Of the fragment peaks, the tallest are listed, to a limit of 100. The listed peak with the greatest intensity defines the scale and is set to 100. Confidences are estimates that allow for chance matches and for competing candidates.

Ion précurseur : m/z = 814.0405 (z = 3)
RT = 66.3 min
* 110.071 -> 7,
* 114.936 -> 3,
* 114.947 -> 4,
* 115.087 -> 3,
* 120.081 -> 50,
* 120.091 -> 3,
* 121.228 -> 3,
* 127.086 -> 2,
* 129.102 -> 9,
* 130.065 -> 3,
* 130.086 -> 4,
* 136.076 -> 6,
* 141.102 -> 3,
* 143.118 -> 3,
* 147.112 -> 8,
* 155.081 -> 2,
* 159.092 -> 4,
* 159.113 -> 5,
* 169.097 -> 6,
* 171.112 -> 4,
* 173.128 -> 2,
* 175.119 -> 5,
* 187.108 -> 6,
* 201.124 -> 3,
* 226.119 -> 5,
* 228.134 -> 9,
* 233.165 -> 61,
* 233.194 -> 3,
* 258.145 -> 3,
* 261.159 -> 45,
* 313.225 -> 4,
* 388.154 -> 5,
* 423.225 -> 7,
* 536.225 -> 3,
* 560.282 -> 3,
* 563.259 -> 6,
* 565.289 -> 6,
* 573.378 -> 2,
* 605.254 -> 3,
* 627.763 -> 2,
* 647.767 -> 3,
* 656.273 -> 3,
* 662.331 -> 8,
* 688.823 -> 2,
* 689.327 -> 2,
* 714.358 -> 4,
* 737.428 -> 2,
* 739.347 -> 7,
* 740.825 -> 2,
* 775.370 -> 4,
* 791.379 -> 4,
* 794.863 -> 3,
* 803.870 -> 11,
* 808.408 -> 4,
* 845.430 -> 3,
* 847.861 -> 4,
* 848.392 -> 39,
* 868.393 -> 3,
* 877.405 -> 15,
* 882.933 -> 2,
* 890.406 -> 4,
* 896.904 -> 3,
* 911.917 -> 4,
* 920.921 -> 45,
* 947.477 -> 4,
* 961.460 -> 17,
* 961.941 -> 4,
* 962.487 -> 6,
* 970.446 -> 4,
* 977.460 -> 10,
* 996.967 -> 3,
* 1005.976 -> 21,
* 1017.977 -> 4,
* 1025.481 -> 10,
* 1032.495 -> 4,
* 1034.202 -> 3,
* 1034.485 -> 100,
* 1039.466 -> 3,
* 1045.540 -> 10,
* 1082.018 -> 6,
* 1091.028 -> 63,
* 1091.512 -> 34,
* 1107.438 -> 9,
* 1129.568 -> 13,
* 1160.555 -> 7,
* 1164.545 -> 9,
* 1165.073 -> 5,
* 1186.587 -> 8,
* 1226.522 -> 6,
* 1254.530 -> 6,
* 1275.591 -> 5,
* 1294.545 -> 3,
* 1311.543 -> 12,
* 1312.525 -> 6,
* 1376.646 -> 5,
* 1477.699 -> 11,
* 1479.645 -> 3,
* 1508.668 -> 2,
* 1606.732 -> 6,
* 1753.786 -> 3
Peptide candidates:
1) FGRELGDDCNFGPALGEVGEAMR, probability 99%
Modifications: none
Error: +2.0 ppm
Explained intensity: 23%
Cleavages seen: 12 of 22
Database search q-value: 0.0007
Precursor neutral mass: 2439.100 Da
Residues the ladder does not order: F1-D7, C9-N10, G19-M22
Identified fragments: 120.081 Imm-F | 175.119 y1+ | 226.119 internal GPA | 563.259 y5+ | 565.289 y11++ | 627.763 b11++ | 647.767 b12-NH3++ | 656.273 b12++ | 662.331 y6+ | 775.370 b7+ | 791.379 y7+ | 848.392 y8+ | 890.406 b8+ | 961.460 y9+ | 1032.495 y10+ | 1107.438 b10+ | 1129.568 y11+ | 1186.587 y12+ | 1226.522 a11+ | 1254.530 b11+ | 1311.543 b12+ | 1479.645 b14+

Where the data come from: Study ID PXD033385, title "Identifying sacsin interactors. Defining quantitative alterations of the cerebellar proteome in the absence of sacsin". The study covers Homo sapiens and Mus musculus. Sample conditions: strain: C57BL/6; material: cerebellum; genotype: Sacs knockout; extract: whole tissue lysate (8 M urea); method: Orbitrap Exploris 480. The digest was prepared with trypsin. Precursors were fragmented using HCD.